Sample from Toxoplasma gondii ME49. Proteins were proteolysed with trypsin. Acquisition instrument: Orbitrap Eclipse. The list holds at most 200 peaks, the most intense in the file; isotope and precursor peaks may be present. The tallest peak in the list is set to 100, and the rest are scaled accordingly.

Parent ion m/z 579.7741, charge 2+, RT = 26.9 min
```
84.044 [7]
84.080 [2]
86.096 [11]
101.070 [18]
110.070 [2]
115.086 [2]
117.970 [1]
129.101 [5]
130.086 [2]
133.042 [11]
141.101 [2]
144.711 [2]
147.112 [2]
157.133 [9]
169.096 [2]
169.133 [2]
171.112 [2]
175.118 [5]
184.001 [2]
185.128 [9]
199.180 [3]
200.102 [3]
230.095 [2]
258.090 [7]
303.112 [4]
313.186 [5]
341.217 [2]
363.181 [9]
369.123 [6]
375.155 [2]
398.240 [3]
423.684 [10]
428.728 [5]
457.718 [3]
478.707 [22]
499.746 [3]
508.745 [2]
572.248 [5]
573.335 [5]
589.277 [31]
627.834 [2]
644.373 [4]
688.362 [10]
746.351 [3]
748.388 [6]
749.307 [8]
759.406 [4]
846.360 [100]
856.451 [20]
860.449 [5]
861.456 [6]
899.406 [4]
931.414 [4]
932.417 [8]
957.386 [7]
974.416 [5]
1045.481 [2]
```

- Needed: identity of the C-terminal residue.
  R, arginine.

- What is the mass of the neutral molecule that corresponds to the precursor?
  By the relation M = (m/z − 1.00728) × 2, M is 1157.534 Da.

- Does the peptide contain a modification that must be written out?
  Yes, the peptide has carbamidomethylation on C5.

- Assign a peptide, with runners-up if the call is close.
  LAQPC[Carbamidomethyl]PEGMR - 0.99

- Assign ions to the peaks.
  84.044 imm E-H2O, 86.096 imm L/I, 101.070 imm Q, 133.042 imm C(cam), 157.133 a2, 175.118 y1, 185.128 b2, 200.102 internal-AQ, 230.095 internal-PC[Carbamidomethyl]-CO, 258.090 internal-PC[Carbamidomethyl], 313.186 b3, 363.181 y3, 375.155 y6++, 423.684 y7++, 478.707 y8-H2O++, 572.248 y5-NH3, 589.277 y5, 749.307 y6, 846.360 y7, 957.386 y8-NH3, 974.416 y8

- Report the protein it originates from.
  Uncharacterized protein (TGME49_266435, S8G7E2), residues 3221 to 3230.